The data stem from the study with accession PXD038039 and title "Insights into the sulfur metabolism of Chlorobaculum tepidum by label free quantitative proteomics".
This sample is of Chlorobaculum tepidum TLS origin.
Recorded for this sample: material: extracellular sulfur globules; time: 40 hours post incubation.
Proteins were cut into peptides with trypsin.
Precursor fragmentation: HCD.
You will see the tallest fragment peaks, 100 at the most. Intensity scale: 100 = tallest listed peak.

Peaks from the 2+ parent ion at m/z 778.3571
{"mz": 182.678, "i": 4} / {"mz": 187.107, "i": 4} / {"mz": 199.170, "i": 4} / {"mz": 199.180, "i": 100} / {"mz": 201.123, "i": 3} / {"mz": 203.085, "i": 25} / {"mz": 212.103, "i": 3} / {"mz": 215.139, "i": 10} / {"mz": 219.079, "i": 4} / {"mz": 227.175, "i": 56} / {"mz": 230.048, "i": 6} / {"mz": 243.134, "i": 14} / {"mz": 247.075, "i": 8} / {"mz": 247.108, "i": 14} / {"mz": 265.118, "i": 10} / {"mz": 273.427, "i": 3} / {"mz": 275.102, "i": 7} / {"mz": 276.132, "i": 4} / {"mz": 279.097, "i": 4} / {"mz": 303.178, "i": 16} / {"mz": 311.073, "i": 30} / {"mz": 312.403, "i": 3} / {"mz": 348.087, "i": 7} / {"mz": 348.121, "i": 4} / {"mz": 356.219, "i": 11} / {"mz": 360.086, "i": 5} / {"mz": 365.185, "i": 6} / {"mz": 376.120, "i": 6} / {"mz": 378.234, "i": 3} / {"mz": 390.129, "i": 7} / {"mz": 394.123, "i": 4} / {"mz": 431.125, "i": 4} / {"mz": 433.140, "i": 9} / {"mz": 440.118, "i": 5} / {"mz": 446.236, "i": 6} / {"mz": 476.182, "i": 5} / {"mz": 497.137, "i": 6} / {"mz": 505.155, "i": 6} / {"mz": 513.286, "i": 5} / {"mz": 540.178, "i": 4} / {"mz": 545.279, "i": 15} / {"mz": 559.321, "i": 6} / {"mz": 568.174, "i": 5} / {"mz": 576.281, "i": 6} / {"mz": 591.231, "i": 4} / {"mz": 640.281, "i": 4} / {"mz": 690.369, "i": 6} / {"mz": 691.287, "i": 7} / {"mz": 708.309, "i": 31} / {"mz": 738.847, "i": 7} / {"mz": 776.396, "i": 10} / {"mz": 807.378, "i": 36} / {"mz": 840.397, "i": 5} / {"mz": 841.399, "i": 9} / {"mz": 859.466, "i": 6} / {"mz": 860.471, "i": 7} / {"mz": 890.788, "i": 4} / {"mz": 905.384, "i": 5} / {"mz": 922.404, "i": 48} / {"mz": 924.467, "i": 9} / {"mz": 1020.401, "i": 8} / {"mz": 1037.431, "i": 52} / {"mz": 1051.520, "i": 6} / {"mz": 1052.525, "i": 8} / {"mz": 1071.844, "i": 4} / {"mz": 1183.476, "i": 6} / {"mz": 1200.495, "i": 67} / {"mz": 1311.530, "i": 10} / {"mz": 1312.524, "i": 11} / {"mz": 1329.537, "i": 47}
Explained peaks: a2 = 199.180, internal LE-CO = 215.139, b2 = 227.175, internal LE = 243.134, internal YD = 279.097, y2 = 303.178, b3 = 356.219, internal YDD = 394.123, y4 = 545.279, y5-NH3 = 691.287, y5 = 708.309, y6 = 807.378, y7-NH3 = 905.384, y7 = 922.404, y8-NH3 = 1020.401, y8 = 1037.431, y9-NH3 = 1183.476, y9 = 1200.495, y10-H2O = 1311.530, y10-H2O isotope = 1312.524, y10 = 1329.537
Candidate peptides:
1. LLEYDDVM[Dioxidation]NQQR | probable
Formula: C64H102N18O25S; Calculated mass: 1554.6984 Da; Bond coverage: 8 of 11; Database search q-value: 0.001; Source protein: Protein translocase subunit SecA (secA, Q8KD18); Location: 766-777; Protein's organism: Chlorobaculum tepidum; Observed mass: 1554.700 Da